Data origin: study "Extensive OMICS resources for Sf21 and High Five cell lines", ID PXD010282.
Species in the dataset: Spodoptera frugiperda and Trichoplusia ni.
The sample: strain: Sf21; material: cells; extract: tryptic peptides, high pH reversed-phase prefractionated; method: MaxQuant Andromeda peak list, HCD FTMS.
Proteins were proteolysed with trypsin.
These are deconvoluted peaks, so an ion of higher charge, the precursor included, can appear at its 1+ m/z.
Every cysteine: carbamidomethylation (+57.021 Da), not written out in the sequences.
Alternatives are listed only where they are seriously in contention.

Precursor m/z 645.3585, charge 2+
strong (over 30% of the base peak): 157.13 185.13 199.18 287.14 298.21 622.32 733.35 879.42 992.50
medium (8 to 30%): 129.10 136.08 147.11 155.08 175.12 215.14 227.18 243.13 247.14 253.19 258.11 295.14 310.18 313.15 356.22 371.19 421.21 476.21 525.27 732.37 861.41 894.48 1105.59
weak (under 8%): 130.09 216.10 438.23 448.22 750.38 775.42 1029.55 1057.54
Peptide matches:
1) LAILEQPSQYK (confidence 0.99)
Calculated monoisotopic mass: 1288.7027 Da | Precursor mass error: -0.2 ppm | Share of listed intensity explained: 85% | Bond coverage: 9 of 10 | Neutral mass: 1288.702 Da | Residues whose order the peaks leave open: L1-A2
Explained peaks: y1-H2O+ at 129.10, y1-NH3+ at 130.09, imm Y at 136.08, y1+ at 147.11, a2+ at 157.13, b2+ at 185.13, IL-CO internal at 199.18, LE-CO internal at 215.14, SQ internal at 216.10, IL internal at 227.18, LE internal at 243.13, EQ internal at 258.11, QPS-H2O internal at 295.14, b3+ at 298.21, y2+ at 310.18, QPS internal at 313.15, ILE internal at 356.22, LEQ internal at 371.19, y3-NH3+ at 421.21, y3+ at 438.23, PSQY internal at 476.21, y4+ at 525.27, y5+ at 622.32, y6-H2O+ at 732.37, y6-NH3+ at 733.35, y6+ at 750.38, y7-H2O+ at 861.41, y7+ at 879.42, y8+ at 992.50, y9+ at 1105.59